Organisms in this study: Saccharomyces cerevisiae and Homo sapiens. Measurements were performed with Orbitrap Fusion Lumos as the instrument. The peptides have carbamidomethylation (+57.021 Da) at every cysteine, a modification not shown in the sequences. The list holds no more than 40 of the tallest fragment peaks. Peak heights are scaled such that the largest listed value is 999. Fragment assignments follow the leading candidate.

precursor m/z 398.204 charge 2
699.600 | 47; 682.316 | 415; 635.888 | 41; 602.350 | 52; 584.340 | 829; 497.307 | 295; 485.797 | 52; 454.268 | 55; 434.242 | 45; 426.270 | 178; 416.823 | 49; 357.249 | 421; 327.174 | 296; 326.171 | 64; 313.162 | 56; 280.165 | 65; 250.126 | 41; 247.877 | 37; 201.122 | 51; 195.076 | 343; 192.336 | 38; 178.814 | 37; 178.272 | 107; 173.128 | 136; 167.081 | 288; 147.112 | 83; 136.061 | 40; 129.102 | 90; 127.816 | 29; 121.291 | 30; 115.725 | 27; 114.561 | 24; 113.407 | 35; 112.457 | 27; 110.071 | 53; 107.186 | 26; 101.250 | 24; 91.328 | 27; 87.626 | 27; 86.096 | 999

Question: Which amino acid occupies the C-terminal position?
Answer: Lysine, K.

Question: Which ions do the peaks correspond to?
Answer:
  147.112 y1
  357.249 y3
  682.316 y6
  201.122 b2
  129.102 y1-H2O
  426.270 y4-H3PO4
  497.307 y5-H3PO4
  584.340 y6-H3PO4
  173.128 a2
  86.096 L/I immonium

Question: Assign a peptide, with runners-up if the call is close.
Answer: ISAS(ph)PLK (99%)

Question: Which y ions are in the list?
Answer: y1, y3 and y6.